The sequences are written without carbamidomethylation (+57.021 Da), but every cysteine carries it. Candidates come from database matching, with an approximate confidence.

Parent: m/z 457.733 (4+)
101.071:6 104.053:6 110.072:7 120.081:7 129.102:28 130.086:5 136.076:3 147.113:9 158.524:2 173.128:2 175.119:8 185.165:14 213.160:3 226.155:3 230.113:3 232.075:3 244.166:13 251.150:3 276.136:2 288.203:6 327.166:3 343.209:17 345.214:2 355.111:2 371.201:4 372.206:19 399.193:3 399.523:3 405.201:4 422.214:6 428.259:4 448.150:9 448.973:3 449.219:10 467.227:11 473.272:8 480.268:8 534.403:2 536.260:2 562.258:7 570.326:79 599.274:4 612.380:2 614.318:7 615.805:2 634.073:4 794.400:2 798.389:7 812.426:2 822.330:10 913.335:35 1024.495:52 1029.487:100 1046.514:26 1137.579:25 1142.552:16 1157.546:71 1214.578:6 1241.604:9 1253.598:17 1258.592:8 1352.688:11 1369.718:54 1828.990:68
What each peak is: y1+ +K at 147.113 | y2+ +P at 244.166 | y3+ +T at 345.214 | y5+ +GA at 473.272 | y6+ +P at 570.326 | b4+ at 614.318 | b6++ +QT at 422.214 | b8+ +AD at 1029.487 | b9+ +Q at 1157.546 | b10+ +T at 1258.592 | y1-H2O+ at 129.102 | y1-NH3+ at 130.086 | y2-H2O+ at 226.155 | b7-NH3++ at 449.219 | int GAT at 230.113 | int QTP at 327.166 | Q immonium at 101.071
Potential peptides: {"RRWDQTADQTPGATPK": "99%"}
Modified residues: none; Bond coverage: 9 of 15; Observed mass: 1826.903 Da; Stretches of unproven order: R1-D4, Q5-T6, A7-D8, G12-A13

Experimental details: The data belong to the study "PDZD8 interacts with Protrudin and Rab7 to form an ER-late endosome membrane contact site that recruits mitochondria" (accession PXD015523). Taxonomy: Homo sapiens. DSP-crosslinked HCT116 lysates; antibody pull-down on protein G magnetic beads, on-column trypsin digestion, C18 StageTips; 50 cm PepMap column, 140 min gradient, Q Exactive Plus, data-dependent top-10 HCD; MaxQuant/Andromeda peak lists. Recorded for this sample: strain: HCT116; material: cells; treatment: DSP crosslinking; extract: immunoprecipitation, on-bead tryptic digest. For digestion, trypsin was used. Recorded on Q Exactive Plus. The software merged each recognised isotope cluster into one peak at charge 1.